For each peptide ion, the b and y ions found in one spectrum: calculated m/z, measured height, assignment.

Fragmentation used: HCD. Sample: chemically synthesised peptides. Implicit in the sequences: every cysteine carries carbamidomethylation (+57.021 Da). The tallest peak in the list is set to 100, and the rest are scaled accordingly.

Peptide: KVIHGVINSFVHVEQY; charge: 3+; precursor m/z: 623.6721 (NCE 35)
182.081 100.0 (y1)
228.171 5.0 (b2)
239.660 14.0 (b4++)
268.171 27.0 (b5++)
310.140 7.0 (y2)
317.705 24.0 (b6++)
341.255 9.0 (b3)
374.247 8.0 (b7++)
431.269 5.0 (b8++)
474.785 9.0 (b9++)
478.314 23.0 (b4)
535.335 24.0 (b5)
548.319 7.0 (b10++)
597.853 9.0 (b11++)
634.404 56.0 (b6)
666.383 31.0 (b12++)
675.310 12.0 (y5)
715.917 12.0 (b13++)
747.488 15.0 (b7)
780.438 24.0 (b14++)
844.468 7.0 (b15++)
861.531 6.0 (b8)
921.446 5.0 (y7)
948.562 6.0 (b9)
1008.479 5.0 (y8)
1095.631 9.0 (b10)
1194.699 24.0 (b11)

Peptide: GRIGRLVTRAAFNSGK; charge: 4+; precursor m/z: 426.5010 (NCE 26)
147.113 12.0 (y1)
204.134 4.0 (y2)
270.672 7.0 (b5++)
291.166 3.0 (y3)
327.214 2.0 (b3)
337.217 4.0 (b9+++)
384.576 1.0 (b11+++)
405.209 3.0 (y4)
433.598 6.0 (b12+++)
459.597 3.0 (y13+++)
471.613 20.0 (b13+++)
476.254 4.0 (y9++)
497.291 9.0 (y14+++)
500.623 23.0 (b14+++)
519.630 100.0 (b15+++)
525.788 5.0 (y10++)
552.278 3.0 (y5)
582.330 7.0 (y11++)
623.315 1.0 (y6)
694.352 1.0 (y7)

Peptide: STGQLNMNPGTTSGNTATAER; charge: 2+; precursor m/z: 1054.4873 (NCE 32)
175.119 5.0 (y1)
189.087 6.0 (b2)
304.162 3.0 (y2)
374.167 9.0 (b4)
375.199 4.0 (y3)
476.246 6.0 (y4)
487.251 4.0 (b5)
547.283 4.0 (y5)
583.276 2.0 (y12++)
601.294 3.0 (b6)
631.802 4.0 (y13++)
648.331 3.0 (y6)
732.334 6.0 (b7)
762.374 2.0 (y7)
819.396 6.0 (y8)
846.377 2.0 (b8)
906.428 10.0 (y9)
1007.475 11.0 (y10)
1108.523 6.0 (y11)
1165.544 8.0 (y12)
1262.597 100.0 (y13)
1376.640 25.0 (y14)
1507.681 11.0 (y15)
1621.724 10.0 (y16)
1734.807 3.0 (y17)

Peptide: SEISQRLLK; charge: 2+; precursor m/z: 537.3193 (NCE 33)
147.113 25.0 (y1)
217.082 67.0 (b2)
260.197 9.0 (y2)
330.166 6.0 (b3)
351.182 9.0 (b6++)
372.740 9.0 (y6++)
373.281 2.0 (y3)
407.725 2.0 (b7++)
417.198 2.0 (b4)
429.282 33.0 (y7++)
493.803 7.0 (y8++)
529.382 6.0 (y4)
657.441 14.0 (y5)
701.358 16.0 (b6)
744.473 100.0 (y6)
814.442 18.0 (b7)
857.557 56.0 (y7)
927.526 20.0 (b8)
986.599 2.0 (y8)

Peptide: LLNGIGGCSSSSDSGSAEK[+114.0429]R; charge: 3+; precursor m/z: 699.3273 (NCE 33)
175.119 40.0 (y1)
227.175 39.0 (b2)
341.218 10.0 (b3)
352.688 11.0 (y5++)
398.240 31.0 (b4)
417.257 47.0 (y2)
546.299 42.0 (y3)
617.337 59.0 (y4)
656.292 10.0 (y12++)
704.369 58.0 (y5)
736.308 13.0 (y13++)
761.390 92.0 (y6)
764.818 11.0 (y14++)
793.329 37.0 (y15++)
848.422 100.0 (y7)
849.871 13.0 (y16++)
878.382 17.0 (y17++)
963.449 48.0 (y8)
1050.481 66.0 (y9)
1137.513 59.0 (y10)
1224.545 35.0 (y11)
1311.577 38.0 (y12)
1528.629 7.0 (y14)
1585.651 14.0 (y15)

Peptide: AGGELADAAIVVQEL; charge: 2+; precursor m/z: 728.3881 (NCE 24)
129.066 1.0 (b2)
132.102 23.0 (y1)
186.087 2.0 (b3)
261.145 48.0 (y2)
315.130 13.0 (b4)
389.203 74.0 (y3)
428.214 20.0 (b5)
488.271 47.0 (y4)
499.251 22.0 (b6)
587.340 44.0 (y5)
614.278 19.0 (b7)
685.315 32.0 (b8)
700.424 23.0 (y6)
756.352 67.0 (b9)
771.461 8.0 (y7)
842.498 3.0 (y8)
869.436 88.0 (b10)
957.525 2.0 (y9)
968.505 100.0 (b11)
1028.562 3.0 (y10)
1067.573 46.0 (b12)
1195.632 20.0 (b13)
1324.674 6.0 (b14)

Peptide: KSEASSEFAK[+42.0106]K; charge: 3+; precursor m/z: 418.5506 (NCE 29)
147.113 15.0 (y1)
173.092 10.0 (b3++)
216.134 4.0 (b2)
268.166 19.0 (y4++)
317.218 55.0 (y2)
345.177 9.0 (b3)
388.255 83.0 (y3)
416.214 16.0 (b4)
503.246 16.0 (b5)
535.324 100.0 (y4)
590.278 18.0 (b6)
664.366 16.0 (y5)
719.321 24.0 (b7)
751.398 6.0 (y6)
866.389 1.0 (b8)

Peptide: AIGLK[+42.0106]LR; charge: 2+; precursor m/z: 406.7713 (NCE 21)
175.119 1.0 (y1)
185.128 20.0 (b2)
242.150 5.0 (b3)
288.203 2.0 (y2)
314.711 10.0 (y5++)
355.234 1.0 (b4)
371.253 7.0 (y6++)
458.309 12.0 (y3)
571.393 4.0 (y4)
628.414 100.0 (y5)

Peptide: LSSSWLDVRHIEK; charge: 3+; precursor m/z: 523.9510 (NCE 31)
147.113 7.0 (y1)
201.123 17.0 (b2)
276.155 10.0 (y2)
389.239 3.0 (y3)
391.238 19.0 (y6++)
448.751 2.0 (y7++)
505.293 8.0 (y8++)
526.298 3.0 (y4)
561.267 1.0 (b5)
591.307 2.0 (b10++)
598.333 17.0 (y9++)
641.849 20.0 (y10++)
682.399 5.0 (y5)
685.365 83.0 (y11++)
728.881 100.0 (y12++)
781.468 11.0 (y6)
896.495 12.0 (y7)
1009.579 8.0 (y8)
1181.606 3.0 (b10)
1195.658 2.0 (y9)

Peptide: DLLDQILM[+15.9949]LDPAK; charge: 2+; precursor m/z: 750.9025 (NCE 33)
147.113 13.0 (y1)
218.150 7.0 (y2)
229.118 99.0 (b2)
315.203 100.0 (y3)
342.202 22.0 (b3)
402.220 1.0 (y7++)
430.230 21.0 (y4)
457.229 11.0 (b4)
543.314 16.0 (y5)
585.288 11.0 (b5)
690.349 24.0 (y6)
698.372 8.0 (b6)
803.433 52.0 (y7)
811.456 3.0 (b7)
916.517 23.0 (y8)
958.491 2.0 (b8)
1044.576 13.0 (y9)
1159.603 36.0 (y10)
1272.687 9.0 (y11)

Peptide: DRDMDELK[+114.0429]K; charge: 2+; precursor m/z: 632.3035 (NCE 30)
147.113 67.0 (y1)
272.135 7.0 (b2)
387.162 14.0 (b3)
389.251 52.0 (y2)
502.335 18.0 (y3)
518.203 12.0 (b4)
559.251 20.0 (b8++)
574.790 97.0 (y8++)
631.377 34.0 (y4)
746.404 8.0 (y5)
762.272 68.0 (b6)
875.356 100.0 (b7)
992.472 10.0 (y7)
1117.494 72.0 (b8)